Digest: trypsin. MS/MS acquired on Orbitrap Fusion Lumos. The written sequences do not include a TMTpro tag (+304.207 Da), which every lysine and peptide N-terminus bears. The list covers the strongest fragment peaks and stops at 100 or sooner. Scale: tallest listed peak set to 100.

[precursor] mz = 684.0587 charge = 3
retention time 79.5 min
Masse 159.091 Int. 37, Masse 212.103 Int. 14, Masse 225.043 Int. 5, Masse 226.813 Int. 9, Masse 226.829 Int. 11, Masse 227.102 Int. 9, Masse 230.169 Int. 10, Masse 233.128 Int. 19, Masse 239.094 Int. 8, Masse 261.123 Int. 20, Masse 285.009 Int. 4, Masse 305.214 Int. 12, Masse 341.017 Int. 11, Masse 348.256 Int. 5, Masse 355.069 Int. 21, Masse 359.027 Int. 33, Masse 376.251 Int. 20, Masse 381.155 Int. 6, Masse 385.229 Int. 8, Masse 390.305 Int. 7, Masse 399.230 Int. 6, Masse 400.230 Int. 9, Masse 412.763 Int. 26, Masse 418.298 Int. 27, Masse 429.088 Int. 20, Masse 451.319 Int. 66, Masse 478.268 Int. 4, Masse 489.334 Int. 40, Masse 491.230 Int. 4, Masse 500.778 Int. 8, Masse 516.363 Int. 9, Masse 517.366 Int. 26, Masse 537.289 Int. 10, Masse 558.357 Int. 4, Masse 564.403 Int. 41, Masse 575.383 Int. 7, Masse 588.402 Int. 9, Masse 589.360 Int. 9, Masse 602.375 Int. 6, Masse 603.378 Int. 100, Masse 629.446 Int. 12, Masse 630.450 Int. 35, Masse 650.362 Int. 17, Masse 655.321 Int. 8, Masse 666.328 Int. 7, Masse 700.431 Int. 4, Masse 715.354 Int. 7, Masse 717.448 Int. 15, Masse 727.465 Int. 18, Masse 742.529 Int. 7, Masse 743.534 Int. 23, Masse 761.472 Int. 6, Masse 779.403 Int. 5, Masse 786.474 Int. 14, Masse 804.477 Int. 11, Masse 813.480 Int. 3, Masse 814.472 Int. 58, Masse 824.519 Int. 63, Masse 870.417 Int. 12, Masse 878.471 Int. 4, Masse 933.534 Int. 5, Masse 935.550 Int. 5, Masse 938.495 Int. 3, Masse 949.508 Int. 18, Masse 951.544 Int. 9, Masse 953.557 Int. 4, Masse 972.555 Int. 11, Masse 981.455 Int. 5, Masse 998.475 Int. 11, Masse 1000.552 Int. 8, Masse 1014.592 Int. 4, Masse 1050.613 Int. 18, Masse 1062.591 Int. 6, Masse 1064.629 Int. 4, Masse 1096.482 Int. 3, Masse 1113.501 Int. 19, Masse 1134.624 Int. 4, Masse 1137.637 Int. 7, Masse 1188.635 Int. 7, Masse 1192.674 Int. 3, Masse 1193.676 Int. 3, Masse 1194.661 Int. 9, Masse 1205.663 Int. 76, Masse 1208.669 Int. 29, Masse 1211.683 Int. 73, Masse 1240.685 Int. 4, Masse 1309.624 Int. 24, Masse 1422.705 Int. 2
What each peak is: 159.091 = immonium W, 305.214 = whole tag, 348.256 = a1, 376.251 = b1, 412.763 = y4^2+, 451.319 = y1, 489.334 = b2, 564.403 = y2, 575.383 = a3, 603.378 = b3, 700.431 = b4, 727.465 = y3, 786.474 = a5, 814.472 = b5, 824.519 = y4, 935.550 = y5-H2O, 953.557 = y5, 972.555 = a6, 1000.552 = b6, 1050.613 = y6
Leading candidate: ALNPNWPEPYIK
Confidence: near certain, 99%
Mods: only the fixed ones
Chemical formula: C85[13C]14H150N18[15N]4O24
Precursor mass error: -0.1 ppm
Explained intensity: 40%
Backbone bonds with an ion: 11 of 11
Apparently also in the isolation window: LVILPVDQGFEHGPAR (3+), giving 400.230 = y4, 517.366 = b2, 537.289 = y5, 630.450 = b3, 666.328 = y6, 743.534 = b4, 870.417 = y8, 998.475 = y9, 1113.501 = y10, 1309.624 = y12, 1422.705 = y13